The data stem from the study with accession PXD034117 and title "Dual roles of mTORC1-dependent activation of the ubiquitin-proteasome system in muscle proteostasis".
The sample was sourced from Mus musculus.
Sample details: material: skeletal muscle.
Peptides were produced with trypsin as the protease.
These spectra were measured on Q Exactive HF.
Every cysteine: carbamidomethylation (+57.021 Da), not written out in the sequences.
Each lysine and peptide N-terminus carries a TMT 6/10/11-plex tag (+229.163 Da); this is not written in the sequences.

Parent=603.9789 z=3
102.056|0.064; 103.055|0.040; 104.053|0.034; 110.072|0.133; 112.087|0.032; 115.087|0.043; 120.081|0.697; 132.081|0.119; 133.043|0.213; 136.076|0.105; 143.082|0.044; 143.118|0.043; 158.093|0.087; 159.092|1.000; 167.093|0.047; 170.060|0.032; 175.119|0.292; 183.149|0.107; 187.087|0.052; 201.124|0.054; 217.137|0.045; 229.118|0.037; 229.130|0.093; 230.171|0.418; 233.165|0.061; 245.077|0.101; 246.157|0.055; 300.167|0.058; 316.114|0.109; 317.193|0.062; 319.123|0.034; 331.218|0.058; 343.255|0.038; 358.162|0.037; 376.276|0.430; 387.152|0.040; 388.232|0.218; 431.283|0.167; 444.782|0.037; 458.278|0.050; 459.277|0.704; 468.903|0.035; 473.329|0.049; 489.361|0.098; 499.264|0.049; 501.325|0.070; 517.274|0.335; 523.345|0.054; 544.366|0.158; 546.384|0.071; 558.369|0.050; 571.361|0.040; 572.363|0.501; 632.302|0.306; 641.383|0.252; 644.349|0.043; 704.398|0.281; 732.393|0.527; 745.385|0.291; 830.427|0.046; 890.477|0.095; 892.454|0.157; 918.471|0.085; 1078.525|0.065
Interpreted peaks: 159.092 imm. W, 459.277 b(3), 120.081 imm. F, 732.393 b(5), 572.363 b(4), 230.171 intact tag, 517.274 y(5), 632.302 y(6), 175.119 y(1), 745.385 y(7), 704.398 a(5), 133.043 imm. C(cam), 431.283 a(3), 544.366 a(4), 892.454 y(8), 316.114 internal DEA, 245.077 internal DE, 890.477 a(6), 229.130 y(2)-17, 158.093 y(1)-17, 918.471 b(6), 1078.525 y(9), 102.056 imm. E, 317.193 y(3), 331.218 b(1), 300.167 y(3)-17, 246.157 y(2), 201.124 internal LD-28, 499.264 y(5)-18, 143.082 internal AA, 115.087 internal AA-28, 387.152 internal DEAA, 229.118 internal LD, 358.162 internal LDE, 112.087 imm. R-17
Best candidate: TGALCWFLDEAAAR
Posterior probability: 99%
Modified residues: only the fixed ones
Monoisotopic mass: 1808.9082 Da
Matched intensity: 75%
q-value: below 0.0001
Protein: 6-phosphogluconolactonase (Pgls, Q9CQ60)
Organism: Mus musculus